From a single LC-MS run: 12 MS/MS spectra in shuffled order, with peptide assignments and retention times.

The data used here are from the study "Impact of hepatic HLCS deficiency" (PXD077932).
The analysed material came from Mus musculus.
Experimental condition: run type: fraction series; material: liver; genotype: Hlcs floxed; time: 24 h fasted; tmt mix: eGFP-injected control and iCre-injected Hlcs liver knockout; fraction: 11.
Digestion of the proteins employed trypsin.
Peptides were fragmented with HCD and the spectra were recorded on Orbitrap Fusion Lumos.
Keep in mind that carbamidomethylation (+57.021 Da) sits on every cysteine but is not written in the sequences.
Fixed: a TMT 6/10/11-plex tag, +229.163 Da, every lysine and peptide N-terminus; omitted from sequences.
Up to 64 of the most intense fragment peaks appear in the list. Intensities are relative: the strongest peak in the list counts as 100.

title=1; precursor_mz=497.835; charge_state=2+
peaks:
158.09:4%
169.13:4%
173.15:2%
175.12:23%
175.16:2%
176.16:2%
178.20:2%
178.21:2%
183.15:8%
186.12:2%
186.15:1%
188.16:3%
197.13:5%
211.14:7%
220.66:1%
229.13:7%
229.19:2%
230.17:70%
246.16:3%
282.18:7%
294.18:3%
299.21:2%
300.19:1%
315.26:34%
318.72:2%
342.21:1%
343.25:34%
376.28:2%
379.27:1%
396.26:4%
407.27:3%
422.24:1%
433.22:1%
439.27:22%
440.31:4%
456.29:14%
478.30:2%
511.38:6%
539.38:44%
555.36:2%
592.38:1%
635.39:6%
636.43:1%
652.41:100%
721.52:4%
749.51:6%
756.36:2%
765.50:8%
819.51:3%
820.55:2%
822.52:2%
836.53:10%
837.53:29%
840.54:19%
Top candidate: IPVPIAR, probability 0.99
Assigned peaks: {"158.09": "y1-NH3", "169.13": "internal-PV-CO", "175.12": "y1", "183.15": "internal-PI-CO", "197.13": "internal-PV", "211.14": "internal-PI", "229.13": "y2-NH3", "230.17": "intact tag", "246.16": "y2", "282.18": "internal-PIA", "294.18": "internal-PVP", "315.26": "a1", "342.21": "y3-NH3", "343.25": "b1", "407.27": "internal-PVPI", "439.27": "y4-NH3", "440.31": "b2", "456.29": "y4", "478.30": "internal-PVPIA", "511.38": "a3", "539.38": "b3", "555.36": "y5", "635.39": "y6-NH3", "636.43": "b4", "652.41": "y6", "721.52": "a5", "749.51": "b5", "820.55": "b6"}
Retention time: 53.6 min

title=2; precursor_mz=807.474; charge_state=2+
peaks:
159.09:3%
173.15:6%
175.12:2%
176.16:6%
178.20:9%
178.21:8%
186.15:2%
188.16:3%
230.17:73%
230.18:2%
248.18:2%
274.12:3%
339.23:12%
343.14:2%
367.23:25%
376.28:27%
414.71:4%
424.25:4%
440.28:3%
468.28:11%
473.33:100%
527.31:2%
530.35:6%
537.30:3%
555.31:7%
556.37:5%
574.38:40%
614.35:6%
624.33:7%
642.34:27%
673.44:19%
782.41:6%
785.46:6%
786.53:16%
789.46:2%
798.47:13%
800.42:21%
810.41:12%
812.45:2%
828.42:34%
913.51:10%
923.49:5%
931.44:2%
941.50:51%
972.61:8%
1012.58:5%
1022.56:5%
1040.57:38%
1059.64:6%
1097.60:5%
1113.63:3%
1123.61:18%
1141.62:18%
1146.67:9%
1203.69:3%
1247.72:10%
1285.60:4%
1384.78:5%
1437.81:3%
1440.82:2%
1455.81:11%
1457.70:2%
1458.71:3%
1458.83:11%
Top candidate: HTSSWLVTPK, probability 0.99
Assigned peaks: {"159.09": "W immonium", "230.17": "intact tag", "274.12": "internal-SW", "339.23": "a1", "367.23": "b1", "376.28": "y1", "414.71": "b5²⁺", "440.28": "a2", "468.28": "b2", "473.33": "y2", "527.31": "a3", "537.30": "b3-H2O", "555.31": "b3", "556.37": "y3-H2O", "574.38": "y3", "614.35": "a4", "624.33": "b4-H2O", "642.34": "b4", "673.44": "y4", "786.53": "y5", "798.47": "prec-H2O²⁺", "800.42": "a5", "810.41": "b5-H2O", "828.42": "b5", "913.51": "a6", "923.49": "b6-H2O", "941.50": "b6", "972.61": "y6", "1012.58": "a7", "1022.56": "b7-H2O", "1040.57": "b7", "1059.64": "y7", "1113.63": "a8", "1123.61": "b8-H2O", "1141.62": "b8", "1146.67": "y8", "1247.72": "y9"}
Retention time: 50.7 min

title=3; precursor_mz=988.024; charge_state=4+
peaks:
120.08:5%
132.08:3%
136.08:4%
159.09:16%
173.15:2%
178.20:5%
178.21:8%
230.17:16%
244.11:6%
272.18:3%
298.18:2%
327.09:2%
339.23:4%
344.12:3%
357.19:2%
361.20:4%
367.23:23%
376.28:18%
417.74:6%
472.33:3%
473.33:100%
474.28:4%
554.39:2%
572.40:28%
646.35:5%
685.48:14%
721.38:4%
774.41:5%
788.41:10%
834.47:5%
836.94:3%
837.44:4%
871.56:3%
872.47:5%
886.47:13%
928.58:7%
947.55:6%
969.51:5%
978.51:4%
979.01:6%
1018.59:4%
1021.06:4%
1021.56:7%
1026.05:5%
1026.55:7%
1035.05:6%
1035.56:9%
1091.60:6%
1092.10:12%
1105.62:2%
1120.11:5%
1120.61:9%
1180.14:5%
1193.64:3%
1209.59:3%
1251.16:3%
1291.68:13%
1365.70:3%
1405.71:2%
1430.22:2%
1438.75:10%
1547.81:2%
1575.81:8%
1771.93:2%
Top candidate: HPQELLASADFHPVPSIIGFNNDEYGWIVPK, probability 0.99
Assigned peaks: {"120.08": "F immonium", "136.08": "Y immonium", "159.09": "W immonium", "230.17": "intact tag", "244.11": "internal-GW", "298.18": "internal-PSI", "339.23": "a1", "344.12": "internal-NND", "357.19": "internal-GWI", "361.20": "b4²⁺", "367.23": "b1", "376.28": "y1", "417.74": "b5²⁺", "473.33": "y2", "474.28": "b6²⁺", "554.39": "y3-H2O", "572.40": "y3", "646.35": "b10²⁺", "685.48": "y4", "721.38": "b4", "788.41": "b12²⁺", "834.47": "b5", "836.94": "b13²⁺", "837.44": "b13²⁺ iso1", "871.56": "y5", "886.47": "b14²⁺", "928.58": "y6", "947.55": "b6", "969.51": "b16-H2O²⁺", "978.51": "b16²⁺", "979.01": "b16²⁺ iso1", "1018.59": "b7", "1026.05": "b17-H2O²⁺", "1026.55": "b17-NH3²⁺", "1035.05": "b17²⁺", "1035.56": "b17²⁺ iso1", "1091.60": "b18²⁺", "1092.10": "b18²⁺ iso1", "1105.62": "b8", "1120.11": "b19²⁺", "1120.61": "b19²⁺ iso1", "1193.64": "b20²⁺", "1291.68": "b10", "1438.75": "b11", "1547.81": "a12", "1575.81": "b12", "1771.93": "b14"}
Retention time: 71.5 min

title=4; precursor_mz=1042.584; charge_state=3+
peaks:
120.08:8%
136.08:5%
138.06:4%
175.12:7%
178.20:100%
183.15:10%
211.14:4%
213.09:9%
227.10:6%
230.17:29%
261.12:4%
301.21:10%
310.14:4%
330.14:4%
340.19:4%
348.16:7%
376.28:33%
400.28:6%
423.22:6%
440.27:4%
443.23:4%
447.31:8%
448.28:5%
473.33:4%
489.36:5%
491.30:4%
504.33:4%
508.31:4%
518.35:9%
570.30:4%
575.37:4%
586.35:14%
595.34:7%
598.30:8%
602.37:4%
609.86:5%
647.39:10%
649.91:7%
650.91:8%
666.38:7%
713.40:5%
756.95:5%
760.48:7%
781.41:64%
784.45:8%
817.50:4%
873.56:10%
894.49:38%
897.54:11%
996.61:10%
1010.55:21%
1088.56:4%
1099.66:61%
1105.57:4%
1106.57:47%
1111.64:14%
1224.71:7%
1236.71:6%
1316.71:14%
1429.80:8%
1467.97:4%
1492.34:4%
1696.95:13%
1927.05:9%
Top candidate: AFFADLPDPLIPYSLHPELLEAAK, probability 0.99
Assigned peaks: {"120.08": "F immonium", "136.08": "Y immonium", "183.15": "internal-LP-CO", "211.14": "internal-LP", "213.09": "internal-PD", "227.10": "internal-PE", "230.17": "intact tag", "261.12": "internal-PY", "301.21": "b1", "310.14": "internal-PDP", "330.14": "internal-PYS-H2O", "340.19": "internal-PEL", "348.16": "internal-PYS", "376.28": "y1", "423.22": "internal-LPDP", "447.31": "y2", "448.28": "b2", "518.35": "y3", "595.34": "b3", "598.30": "internal-PYSLH", "609.86": "y9-H2O²⁺", "647.39": "y4", "666.38": "b4", "760.48": "y5", "781.41": "b5", "873.56": "y6", "894.49": "b6", "1088.56": "b8-H2O", "1099.66": "y8", "1106.57": "b8", "1236.71": "y9", "1316.71": "b10", "1429.80": "b11", "1696.95": "y13"}
Retention time: 79.7 min

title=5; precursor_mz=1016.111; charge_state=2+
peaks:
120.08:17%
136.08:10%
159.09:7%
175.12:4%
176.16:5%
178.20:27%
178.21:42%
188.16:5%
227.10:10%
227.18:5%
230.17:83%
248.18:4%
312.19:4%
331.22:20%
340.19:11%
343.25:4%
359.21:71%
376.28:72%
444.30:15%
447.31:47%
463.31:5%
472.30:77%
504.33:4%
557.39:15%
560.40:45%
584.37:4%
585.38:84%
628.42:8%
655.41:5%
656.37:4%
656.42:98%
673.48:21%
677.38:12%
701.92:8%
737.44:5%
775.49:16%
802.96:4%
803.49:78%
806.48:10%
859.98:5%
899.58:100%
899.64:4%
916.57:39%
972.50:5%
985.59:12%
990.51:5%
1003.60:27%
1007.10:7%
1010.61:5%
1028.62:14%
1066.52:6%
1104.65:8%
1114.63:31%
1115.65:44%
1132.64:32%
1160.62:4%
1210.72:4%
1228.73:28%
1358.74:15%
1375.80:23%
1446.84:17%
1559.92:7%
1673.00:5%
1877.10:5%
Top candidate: ELLAFLSEPEILAK, probability 0.99
Assigned peaks: {"120.08": "F immonium", "227.10": "internal-EP", "227.18": "internal-LL", "230.17": "intact tag", "331.22": "a1", "340.19": "internal-PEI", "359.21": "b1", "376.28": "y1", "444.30": "a2", "447.31": "y2", "472.30": "b2", "557.39": "a3", "560.40": "y3", "585.38": "b3", "628.42": "a4", "656.42": "b4", "673.48": "y4", "775.49": "a5", "803.49": "b5", "899.58": "y6", "916.57": "b6", "985.59": "b7-H2O", "1003.60": "b7", "1007.10": "prec-H2O²⁺", "1010.61": "y7-H2O", "1028.62": "y7", "1104.65": "a8", "1114.63": "b8-H2O", "1115.65": "y8", "1132.64": "b8", "1210.72": "y9-H2O", "1228.73": "y9", "1358.74": "b10", "1375.80": "y10", "1446.84": "y11", "1559.92": "y12", "1673.00": "y13"}
Retention time: 80.1 min

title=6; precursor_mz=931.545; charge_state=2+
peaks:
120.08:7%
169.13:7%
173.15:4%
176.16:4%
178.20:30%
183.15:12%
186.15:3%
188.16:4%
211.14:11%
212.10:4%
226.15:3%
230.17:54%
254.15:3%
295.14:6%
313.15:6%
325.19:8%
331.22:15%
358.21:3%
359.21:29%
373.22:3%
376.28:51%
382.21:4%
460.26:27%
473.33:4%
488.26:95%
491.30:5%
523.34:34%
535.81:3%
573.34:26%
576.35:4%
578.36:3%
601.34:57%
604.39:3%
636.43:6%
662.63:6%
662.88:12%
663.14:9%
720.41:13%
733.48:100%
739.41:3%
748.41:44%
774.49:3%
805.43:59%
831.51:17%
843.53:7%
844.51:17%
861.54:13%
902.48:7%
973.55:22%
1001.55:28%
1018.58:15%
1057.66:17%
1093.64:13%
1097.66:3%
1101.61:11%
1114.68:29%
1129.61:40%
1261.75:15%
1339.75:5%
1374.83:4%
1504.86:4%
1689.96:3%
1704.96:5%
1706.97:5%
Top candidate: EEIFGPVQPLFK, probability 0.99
Assigned peaks: {"120.08": "F immonium", "183.15": "internal-PL-CO", "211.14": "internal-PL", "230.17": "intact tag", "254.15": "internal-GPV", "325.19": "internal-PVQ", "331.22": "a1", "358.21": "internal-PLF", "359.21": "b1", "376.28": "y1", "382.21": "internal-GPVQ", "460.26": "a2", "488.26": "b2", "523.34": "y2", "573.34": "a3", "601.34": "b3", "636.43": "y3", "720.41": "a4", "733.48": "y4", "748.41": "b4", "805.43": "b5", "844.51": "y5-NH3", "861.54": "y5", "902.48": "b6", "973.55": "a7", "1001.55": "b7", "1057.66": "y7", "1097.66": "y8-NH3", "1101.61": "a8", "1114.68": "y8", "1129.61": "b8", "1261.75": "y9", "1339.75": "b10", "1374.83": "y10"}
Retention time: 70.1 min

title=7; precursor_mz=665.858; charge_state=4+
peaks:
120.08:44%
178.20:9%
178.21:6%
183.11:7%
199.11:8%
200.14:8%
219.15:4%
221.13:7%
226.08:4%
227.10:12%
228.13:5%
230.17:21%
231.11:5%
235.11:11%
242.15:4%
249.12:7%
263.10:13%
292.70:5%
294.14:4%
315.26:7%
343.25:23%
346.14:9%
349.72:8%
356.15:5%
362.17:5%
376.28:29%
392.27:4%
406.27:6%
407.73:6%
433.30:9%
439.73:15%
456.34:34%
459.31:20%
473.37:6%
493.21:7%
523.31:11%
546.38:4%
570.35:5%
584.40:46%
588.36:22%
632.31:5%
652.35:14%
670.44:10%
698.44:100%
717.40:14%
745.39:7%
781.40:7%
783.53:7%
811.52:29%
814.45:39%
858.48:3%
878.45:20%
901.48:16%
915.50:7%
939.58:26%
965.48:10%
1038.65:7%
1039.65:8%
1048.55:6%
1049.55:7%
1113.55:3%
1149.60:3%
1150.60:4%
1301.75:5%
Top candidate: ILQNIQVFDFTFSPEEM[Oxidation]K, probability 0.99
Assigned peaks: {"120.08": "F immonium", "199.11": "internal-PE-CO", "200.14": "internal-NI-CO", "221.13": "internal-FT-CO", "227.10": "internal-PE", "228.13": "internal-NI", "230.17": "intact tag", "231.11": "internal-FT-H2O", "235.11": "internal-FS", "242.15": "internal-LQ", "249.12": "internal-FT", "263.10": "internal-FD", "315.26": "a1", "343.25": "b1", "356.15": "internal-PEE", "362.17": "internal-VFD", "376.28": "y1", "407.73": "y5-CH4SO²⁺", "439.73": "y5²⁺", "456.34": "b2", "459.31": "y2-CH4SO", "523.31": "y2", "584.40": "b3", "588.36": "y3-CH4SO", "652.35": "y3", "670.44": "a4", "698.44": "b4", "717.40": "y4-CH4SO", "781.40": "y4", "783.53": "a5", "811.52": "b5", "814.45": "y5-CH4SO", "878.45": "y5", "901.48": "y6-CH4SO", "939.58": "b6", "965.48": "y6", "1038.65": "b7", "1039.65": "b7 iso1", "1048.55": "y7-CH4SO", "1049.55": "y7-CH4SO iso1", "1149.60": "y8-CH4SO", "1150.60": "y8-CH4SO iso1"}
Retention time: 77.9 min

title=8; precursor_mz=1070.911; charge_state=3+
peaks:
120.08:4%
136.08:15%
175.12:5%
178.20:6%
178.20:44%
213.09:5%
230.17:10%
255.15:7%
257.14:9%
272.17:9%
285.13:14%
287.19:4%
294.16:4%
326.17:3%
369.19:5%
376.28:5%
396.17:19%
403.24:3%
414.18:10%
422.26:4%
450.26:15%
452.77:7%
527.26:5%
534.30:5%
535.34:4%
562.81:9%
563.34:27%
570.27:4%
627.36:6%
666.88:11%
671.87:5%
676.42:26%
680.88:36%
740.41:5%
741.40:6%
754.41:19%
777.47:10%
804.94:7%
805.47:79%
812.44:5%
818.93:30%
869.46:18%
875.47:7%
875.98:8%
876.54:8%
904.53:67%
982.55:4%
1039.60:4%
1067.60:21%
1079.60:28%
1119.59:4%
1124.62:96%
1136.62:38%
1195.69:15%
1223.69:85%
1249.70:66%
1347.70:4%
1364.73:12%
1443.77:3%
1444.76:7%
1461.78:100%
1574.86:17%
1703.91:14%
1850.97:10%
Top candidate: GYILEVYGVHFELPDLGPIGANGLANPR, probability 0.99
Assigned peaks: {"120.08": "F immonium", "136.08": "Y immonium", "175.12": "y1", "213.09": "internal-PD", "230.17": "intact tag", "255.15": "y2-NH3", "257.14": "internal-HF-CO", "272.17": "y2", "285.13": "internal-HF", "287.19": "b1", "294.16": "internal-GVH", "326.17": "internal-LPD", "369.19": "y3-NH3", "396.17": "internal-HFE-H2O", "414.18": "internal-HFE", "422.26": "a2", "450.26": "b2", "527.26": "internal-HFEL", "535.34": "a3", "563.34": "b3", "627.36": "y6", "671.87": "b10-H2O²⁺", "676.42": "b4", "680.88": "b10²⁺", "741.40": "y7", "754.41": "b11²⁺", "777.47": "a5", "805.47": "b5", "812.44": "y8", "818.93": "b12²⁺", "869.46": "y9", "875.47": "b13²⁺", "875.98": "b13²⁺ iso1", "876.54": "a6", "904.53": "b6", "982.55": "y10", "1039.60": "a7", "1067.60": "b7", "1079.60": "y11", "1119.59": "y12-NH3", "1124.62": "b8", "1136.62": "y12", "1195.69": "a9", "1223.69": "b9", "1249.70": "y13", "1347.70": "y14-NH3", "1364.73": "y14", "1443.77": "y15-H2O", "1444.76": "y15-NH3", "1461.78": "y15", "1574.86": "y16", "1703.91": "y17", "1850.97": "y18"}
Retention time: 78.0 min

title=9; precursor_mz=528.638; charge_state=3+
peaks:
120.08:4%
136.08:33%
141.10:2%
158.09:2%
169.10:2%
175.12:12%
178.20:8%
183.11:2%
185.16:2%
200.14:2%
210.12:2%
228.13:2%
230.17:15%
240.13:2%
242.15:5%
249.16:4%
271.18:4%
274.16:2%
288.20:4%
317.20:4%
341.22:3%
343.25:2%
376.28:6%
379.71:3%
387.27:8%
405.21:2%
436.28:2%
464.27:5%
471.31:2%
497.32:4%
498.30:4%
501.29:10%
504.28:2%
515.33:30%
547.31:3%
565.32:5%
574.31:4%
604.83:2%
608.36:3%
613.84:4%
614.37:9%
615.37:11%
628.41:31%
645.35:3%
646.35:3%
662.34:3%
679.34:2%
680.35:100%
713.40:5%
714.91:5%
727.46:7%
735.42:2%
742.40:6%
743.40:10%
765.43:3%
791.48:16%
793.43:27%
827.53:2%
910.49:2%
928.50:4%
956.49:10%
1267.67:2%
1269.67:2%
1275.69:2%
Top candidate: SFTDLYIQVIR, probability 0.99
Assigned peaks: {"120.08": "F immonium", "136.08": "Y immonium", "158.09": "y1-NH3", "175.12": "y1", "200.14": "internal-QV-CO", "228.13": "internal-QV", "230.17": "intact tag", "242.15": "internal-IQ", "271.18": "y2-NH3", "288.20": "y2", "317.20": "b1", "341.22": "internal-IQV", "387.27": "y3", "405.21": "internal-YIQ", "436.28": "a2", "464.27": "b2", "497.32": "y4-H2O", "498.30": "y4-NH3", "504.28": "internal-YIQV", "515.33": "y4", "547.31": "b3-H2O", "565.32": "b3", "628.41": "y5", "662.34": "b4-H2O", "680.35": "b4", "765.43": "a5", "791.48": "y6", "793.43": "b5", "928.50": "a6", "956.49": "b6"}
Retention time: 69.0 min

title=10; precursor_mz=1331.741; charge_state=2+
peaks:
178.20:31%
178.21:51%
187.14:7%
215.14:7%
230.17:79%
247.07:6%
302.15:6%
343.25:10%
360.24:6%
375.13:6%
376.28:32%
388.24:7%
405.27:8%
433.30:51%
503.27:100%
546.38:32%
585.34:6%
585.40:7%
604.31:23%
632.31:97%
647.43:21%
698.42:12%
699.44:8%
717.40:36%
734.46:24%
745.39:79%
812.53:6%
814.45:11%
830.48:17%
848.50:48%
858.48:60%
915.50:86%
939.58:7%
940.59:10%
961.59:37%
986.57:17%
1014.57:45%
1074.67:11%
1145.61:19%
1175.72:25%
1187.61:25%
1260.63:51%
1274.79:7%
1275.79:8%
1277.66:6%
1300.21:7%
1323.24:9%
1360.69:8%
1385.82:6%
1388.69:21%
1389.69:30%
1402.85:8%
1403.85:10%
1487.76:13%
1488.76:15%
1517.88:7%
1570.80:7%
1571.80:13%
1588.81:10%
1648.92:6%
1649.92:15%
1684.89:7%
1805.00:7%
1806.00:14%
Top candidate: GTDELLGVMDQVTIINSTLGK, probability 0.99
Assigned peaks: {"187.14": "internal-TI-CO", "215.14": "internal-TI", "230.17": "intact tag", "247.07": "internal-MD", "360.24": "a2", "375.13": "internal-MDQ", "376.28": "y1", "388.24": "b2", "433.30": "y2", "503.27": "b3", "546.38": "y3", "604.31": "a4", "632.31": "b4", "647.43": "y4", "717.40": "a5", "734.46": "y5", "745.39": "b5", "830.48": "a6", "848.50": "y6", "858.48": "b6", "915.50": "b7", "961.59": "y7", "986.57": "a8", "1014.57": "b8", "1074.67": "y8", "1145.61": "b9", "1175.72": "y9", "1260.63": "b10", "1274.79": "y10", "1275.79": "y10 iso1", "1323.24": "prec-NH3²⁺", "1360.69": "a11", "1385.82": "y11-NH3", "1388.69": "b11", "1389.69": "b11 iso1", "1402.85": "y11", "1403.85": "y11 iso1", "1487.76": "b12", "1488.76": "b12 iso1", "1517.88": "y12", "1570.80": "b13-H2O", "1571.80": "b13-H2O iso1", "1588.81": "b13", "1648.92": "y13", "1805.00": "y15", "1806.00": "y15 iso1"}
Retention time: 78.1 min

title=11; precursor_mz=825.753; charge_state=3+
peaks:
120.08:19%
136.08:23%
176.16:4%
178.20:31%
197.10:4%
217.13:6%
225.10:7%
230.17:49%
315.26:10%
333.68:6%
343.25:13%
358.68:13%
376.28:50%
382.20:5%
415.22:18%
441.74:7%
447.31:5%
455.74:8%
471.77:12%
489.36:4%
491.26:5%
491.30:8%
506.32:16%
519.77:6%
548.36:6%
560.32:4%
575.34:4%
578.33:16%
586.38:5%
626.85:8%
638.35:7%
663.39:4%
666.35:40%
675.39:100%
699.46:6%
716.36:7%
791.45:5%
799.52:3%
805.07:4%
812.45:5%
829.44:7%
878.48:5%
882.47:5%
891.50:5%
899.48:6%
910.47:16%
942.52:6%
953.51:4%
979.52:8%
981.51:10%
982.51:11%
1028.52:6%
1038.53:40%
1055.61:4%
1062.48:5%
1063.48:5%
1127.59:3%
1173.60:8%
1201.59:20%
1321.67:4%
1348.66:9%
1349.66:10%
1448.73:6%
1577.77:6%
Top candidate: IYCPFAGYFVESHPSDK, probability 0.99
Assigned peaks: {"120.08": "F immonium", "136.08": "Y immonium", "197.10": "internal-SH-CO", "225.10": "internal-SH", "230.17": "intact tag", "315.26": "a1", "343.25": "b1", "376.28": "y1", "491.30": "y2", "506.32": "b2", "560.32": "y3-H2O", "578.33": "y3", "638.35": "a3", "666.35": "b3", "675.39": "y4", "812.45": "y5", "882.47": "a5", "899.48": "y6", "910.47": "b5", "953.51": "a6", "981.51": "b6", "982.51": "b6 iso1", "1028.52": "y7", "1038.53": "b7", "1127.59": "y8", "1173.60": "a8", "1201.59": "b8", "1348.66": "b9", "1349.66": "b9 iso1"}
Retention time: 65.5 min

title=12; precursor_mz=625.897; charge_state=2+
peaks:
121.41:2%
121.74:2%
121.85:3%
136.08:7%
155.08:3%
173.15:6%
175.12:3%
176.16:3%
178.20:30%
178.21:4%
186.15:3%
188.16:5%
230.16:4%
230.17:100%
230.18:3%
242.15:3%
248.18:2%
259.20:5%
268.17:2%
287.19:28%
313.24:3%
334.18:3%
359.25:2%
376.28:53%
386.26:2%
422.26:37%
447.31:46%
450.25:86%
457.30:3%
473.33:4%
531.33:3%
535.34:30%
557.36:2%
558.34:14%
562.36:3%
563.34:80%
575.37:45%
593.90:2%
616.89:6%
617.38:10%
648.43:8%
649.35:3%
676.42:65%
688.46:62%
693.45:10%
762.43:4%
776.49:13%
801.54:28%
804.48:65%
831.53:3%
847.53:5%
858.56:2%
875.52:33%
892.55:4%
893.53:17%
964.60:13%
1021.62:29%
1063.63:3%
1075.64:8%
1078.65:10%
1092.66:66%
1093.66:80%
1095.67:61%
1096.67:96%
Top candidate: GYILQAK, probability 0.99
Assigned peaks: {"136.08": "Y immonium", "230.17": "intact tag", "242.15": "internal-LQ", "259.20": "a1", "287.19": "b1", "359.25": "y1-NH3", "376.28": "y1", "422.26": "a2", "447.31": "y2", "450.25": "b2", "535.34": "a3", "557.36": "y3-H2O", "558.34": "y3-NH3", "563.34": "b3", "575.37": "y3", "616.89": "prec-H2O²⁺", "617.38": "prec-NH3²⁺", "648.43": "a4", "676.42": "b4", "688.46": "y4", "776.49": "a5", "801.54": "y5", "804.48": "b5", "847.53": "a6", "875.52": "b6", "964.60": "y6"}
Retention time: 52.1 min